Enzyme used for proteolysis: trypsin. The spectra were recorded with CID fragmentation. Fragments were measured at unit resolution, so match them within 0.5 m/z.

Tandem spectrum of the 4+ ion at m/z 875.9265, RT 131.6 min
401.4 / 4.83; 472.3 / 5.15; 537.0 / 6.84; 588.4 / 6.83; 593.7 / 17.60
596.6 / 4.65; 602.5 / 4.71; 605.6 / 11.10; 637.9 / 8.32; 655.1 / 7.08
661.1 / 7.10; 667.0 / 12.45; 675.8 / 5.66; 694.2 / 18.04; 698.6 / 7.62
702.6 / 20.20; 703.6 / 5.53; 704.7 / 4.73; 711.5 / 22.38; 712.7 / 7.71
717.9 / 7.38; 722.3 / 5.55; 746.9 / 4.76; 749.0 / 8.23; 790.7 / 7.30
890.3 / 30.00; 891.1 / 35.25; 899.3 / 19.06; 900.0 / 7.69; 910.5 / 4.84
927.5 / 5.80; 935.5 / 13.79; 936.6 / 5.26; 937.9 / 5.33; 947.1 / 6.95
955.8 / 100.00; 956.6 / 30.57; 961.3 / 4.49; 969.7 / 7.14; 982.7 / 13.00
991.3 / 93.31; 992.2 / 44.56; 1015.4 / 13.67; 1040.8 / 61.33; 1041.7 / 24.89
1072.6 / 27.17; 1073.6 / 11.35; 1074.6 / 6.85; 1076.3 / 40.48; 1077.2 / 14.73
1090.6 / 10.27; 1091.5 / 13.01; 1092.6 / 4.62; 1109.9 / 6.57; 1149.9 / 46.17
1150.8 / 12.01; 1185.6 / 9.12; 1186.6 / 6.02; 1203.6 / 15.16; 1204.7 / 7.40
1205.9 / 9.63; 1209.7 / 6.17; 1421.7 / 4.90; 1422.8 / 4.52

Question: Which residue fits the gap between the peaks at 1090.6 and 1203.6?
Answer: gap=113.0; residue=leucine or isoleucine (L/I); residue mass=113.1

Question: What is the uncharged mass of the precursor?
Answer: Computed: 3499.677 Da. Method: (m/z − 1.00728) × 4.

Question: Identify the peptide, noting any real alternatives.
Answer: ETLDHSIMYIFAVALQDGTWHHVNSYAPER
Posterior probability: 99%
Close rivals: none found

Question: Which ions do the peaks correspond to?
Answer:
y16^2+	955.8
y17^2+	991.3
y18^2+	1040.8
y20^2+	1149.9
y19^2+	1076.3
y9	1072.6
b12^2+	711.5
y15^2+	899.3
y18^3+	694.2
b10	1203.6
y8	935.5
y9 13C	1073.6
y10^2+	605.6
b9	1090.6
y21^2+ or b21-H2O^2+	1205.9
b10-H2O	1185.6
y12^2+	749.0
y11^2+	698.6
b10 13C	1204.7
y10	1209.7
b10-H2O 13C	1186.6
b8	927.5
y6	722.3
y8 13C	936.6
y4	472.3
b12	1421.7
y3	401.4
b10^2+	602.5
b12 13C	1422.8